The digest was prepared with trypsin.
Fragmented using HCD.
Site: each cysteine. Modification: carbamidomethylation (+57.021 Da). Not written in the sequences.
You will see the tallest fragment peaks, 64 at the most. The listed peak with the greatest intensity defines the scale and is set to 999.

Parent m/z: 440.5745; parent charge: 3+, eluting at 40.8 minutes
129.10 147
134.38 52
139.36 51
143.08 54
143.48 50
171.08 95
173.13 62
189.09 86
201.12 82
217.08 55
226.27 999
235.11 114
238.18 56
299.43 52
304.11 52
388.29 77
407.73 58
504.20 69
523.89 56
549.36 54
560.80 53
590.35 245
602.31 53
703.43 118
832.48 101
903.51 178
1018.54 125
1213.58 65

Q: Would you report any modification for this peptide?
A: The answer is no.

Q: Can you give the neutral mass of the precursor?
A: 1318.702 Da, the result of (m/z minus 1.00728) times 3.

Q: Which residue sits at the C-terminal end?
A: K, lysine.

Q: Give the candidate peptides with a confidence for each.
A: ISTDAEISDIKK
Posterior probability: 99%

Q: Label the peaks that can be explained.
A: 590.35 (y5) | 903.51 (y8) | 129.10 (y1-H2O) | 1018.54 (y9) | 703.43 (y6) | 832.48 (y7) | 201.12 (b2) | 388.29 (y3) | 173.13 (a2) | 407.73 (y7-H2O++) | 304.11 (STD internal)

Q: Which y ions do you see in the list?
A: y3, y5, y6, y7, y8 and y9.

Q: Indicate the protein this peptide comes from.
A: PRP1 splicing factor N-terminal domain-containing protein (CHLRE_14g633650v5, A0A2K3CYX5, Chlamydomonas reinhardtii), residues 276 to 287.

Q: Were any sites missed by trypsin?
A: 1 missed: after K11.

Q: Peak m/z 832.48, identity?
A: Peak m/z 832.48 -> y7: the last 7 residues (EISDIKK), charge 1+.